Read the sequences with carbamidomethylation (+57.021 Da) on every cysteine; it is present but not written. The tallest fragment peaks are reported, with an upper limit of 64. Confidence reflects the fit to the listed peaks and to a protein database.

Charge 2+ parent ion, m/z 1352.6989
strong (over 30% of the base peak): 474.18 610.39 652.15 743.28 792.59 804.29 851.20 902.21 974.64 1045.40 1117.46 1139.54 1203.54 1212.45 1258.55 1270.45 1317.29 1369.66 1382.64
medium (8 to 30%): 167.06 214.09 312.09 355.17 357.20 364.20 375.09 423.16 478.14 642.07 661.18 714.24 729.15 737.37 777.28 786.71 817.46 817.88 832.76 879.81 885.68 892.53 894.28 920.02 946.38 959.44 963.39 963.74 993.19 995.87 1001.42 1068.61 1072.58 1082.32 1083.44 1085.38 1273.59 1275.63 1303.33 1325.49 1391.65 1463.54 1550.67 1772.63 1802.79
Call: IFNVVGEPVDELGPVGTEDKSPIHR
How sure: probable
Competing matches: none found
PTMs: none
Molecular formula: C120H190N32O39
Monoisotopic mass: 2703.3868 Da
Mass error: -1.3 ppm
Matched intensity: 15%
Organism: Trichodesmium erythraeum
Ions assigned:
312.09 → y2
357.20 → b3-H2O
375.09 → b3
474.18 → b4
737.37 → y6
817.88 → y15²⁺
963.39 → y8-H2O
1082.32 → y9
1083.44 → y9 isotope
1139.54 → y10
1369.66 → b13

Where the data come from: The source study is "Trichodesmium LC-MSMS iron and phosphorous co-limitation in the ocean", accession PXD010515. The sample is from Trichodesmium erythraeum IMS101. The sample: strain: IMS101. Digested with trypsin. Instrument of acquisition: Orbitrap Fusion. Low-resolution MS/MS; allow 0.5 m/z on fragment masses.